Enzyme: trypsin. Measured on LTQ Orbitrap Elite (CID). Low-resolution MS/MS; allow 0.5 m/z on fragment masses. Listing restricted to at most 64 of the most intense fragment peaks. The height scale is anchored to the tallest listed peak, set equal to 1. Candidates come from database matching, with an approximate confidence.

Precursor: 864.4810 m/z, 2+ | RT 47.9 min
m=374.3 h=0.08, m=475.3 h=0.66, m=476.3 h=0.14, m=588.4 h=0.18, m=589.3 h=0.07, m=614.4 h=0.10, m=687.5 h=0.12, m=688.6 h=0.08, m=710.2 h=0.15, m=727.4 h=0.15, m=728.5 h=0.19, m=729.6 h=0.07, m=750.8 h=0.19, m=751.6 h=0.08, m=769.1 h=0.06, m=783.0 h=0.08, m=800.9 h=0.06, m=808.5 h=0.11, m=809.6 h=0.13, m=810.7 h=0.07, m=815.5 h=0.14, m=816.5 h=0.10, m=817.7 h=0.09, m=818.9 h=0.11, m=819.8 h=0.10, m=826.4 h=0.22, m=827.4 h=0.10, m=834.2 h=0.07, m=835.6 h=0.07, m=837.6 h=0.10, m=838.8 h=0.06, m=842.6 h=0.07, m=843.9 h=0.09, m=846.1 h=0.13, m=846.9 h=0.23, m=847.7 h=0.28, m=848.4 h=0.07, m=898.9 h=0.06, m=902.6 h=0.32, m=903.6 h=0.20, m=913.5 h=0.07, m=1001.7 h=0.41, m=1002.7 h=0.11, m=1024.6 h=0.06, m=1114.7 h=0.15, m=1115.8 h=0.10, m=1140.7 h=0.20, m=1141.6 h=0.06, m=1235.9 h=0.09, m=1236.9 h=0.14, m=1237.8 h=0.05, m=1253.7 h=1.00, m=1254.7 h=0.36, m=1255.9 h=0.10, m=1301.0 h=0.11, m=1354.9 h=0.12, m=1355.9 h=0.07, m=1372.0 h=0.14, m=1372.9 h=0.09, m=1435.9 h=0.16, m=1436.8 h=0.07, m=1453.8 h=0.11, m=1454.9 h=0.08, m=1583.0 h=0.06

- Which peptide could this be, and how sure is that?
  NLEAGEIVSQVLTVQK
ID confidence: 0.99

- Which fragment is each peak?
  y(3) = 374.3 | y(4) = 475.3 | y(4) M+1 = 476.3 | y(5) = 588.4 | y(5) M+1 = 589.3 | b(6) = 614.4 | y(6) = 687.5 | b(7) = 727.4 | b(8)-H2O = 808.5 | y(7) = 815.5 | y(7) M+1 = 816.5 | b(8) = 826.4 | b(8) M+1 = 827.4 | y(8) = 902.6 | y(8) M+1 = 903.6 | b(9) = 913.5 | y(9) = 1001.7 | y(9) M+1 = 1002.7 | b(10)-NH3 = 1024.6 | y(10) = 1114.7 | y(10) M+1 = 1115.8 | b(11) = 1140.7 | b(11) M+1 = 1141.6 | b(12) = 1253.7 | b(12) M+1 = 1254.7 | b(13) or y(13)-NH3 = 1354.9 | b(14)-H2O = 1435.9 | b(14) = 1453.8 | b(14) M+1 = 1454.9

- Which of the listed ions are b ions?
  b6, b7, b8, b9, b11, b12 and b14.

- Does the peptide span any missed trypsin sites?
  Count: 0.

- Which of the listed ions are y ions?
  y3, y4, y5, y6, y7, y8, y9 and y10.

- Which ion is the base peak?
  The peak at m/z 1253.7 comes from b(12), that is, the first 12 residues (NLEAGEIVSQVL), charge 1+.